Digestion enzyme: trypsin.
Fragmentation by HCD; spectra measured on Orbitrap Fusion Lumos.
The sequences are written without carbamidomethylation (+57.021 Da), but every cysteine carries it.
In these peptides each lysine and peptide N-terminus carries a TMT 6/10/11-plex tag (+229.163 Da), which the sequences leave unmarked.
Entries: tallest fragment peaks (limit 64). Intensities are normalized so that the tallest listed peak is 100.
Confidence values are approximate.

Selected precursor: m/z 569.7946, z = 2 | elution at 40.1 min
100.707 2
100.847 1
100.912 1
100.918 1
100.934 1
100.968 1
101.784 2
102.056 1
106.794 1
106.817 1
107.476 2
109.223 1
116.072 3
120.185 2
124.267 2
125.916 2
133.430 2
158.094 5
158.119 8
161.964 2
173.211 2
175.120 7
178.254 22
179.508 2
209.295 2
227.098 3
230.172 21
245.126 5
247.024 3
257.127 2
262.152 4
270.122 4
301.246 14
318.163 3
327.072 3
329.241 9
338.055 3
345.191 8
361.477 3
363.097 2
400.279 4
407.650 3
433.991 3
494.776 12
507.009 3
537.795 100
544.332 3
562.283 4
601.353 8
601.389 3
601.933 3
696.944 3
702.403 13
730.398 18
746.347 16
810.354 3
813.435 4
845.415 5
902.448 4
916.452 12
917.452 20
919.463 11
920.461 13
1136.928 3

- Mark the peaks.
  m/z 175.120: y1 +R
m/z 262.152: y2 +S
m/z 810.354: y8
m/z 329.241: b1 +V
m/z 400.279: b2 +A
m/z 544.332: b4 +SG
m/z 601.353: b5 +G
m/z 730.398: b6 +E
m/z 158.094: y1-NH3
m/z 245.126: y2-NH3
m/z 345.191: y3-CH4SO
m/z 746.347: y8-CH4SO
m/z 813.435: b7-CH4SO
m/z 301.246: a1
m/z 702.403: a6
m/z 537.795: parent-CH4SO++
m/z 102.056: immonium E
m/z 230.172: intact tag

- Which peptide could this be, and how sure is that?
  VASGGEM(ox)SR (confidence 99%)

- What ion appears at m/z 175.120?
  Peak at m/z 175.120, assigned y1: the last residue (R), charge 1+.

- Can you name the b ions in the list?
  b1, b2, b4, b5 and b6.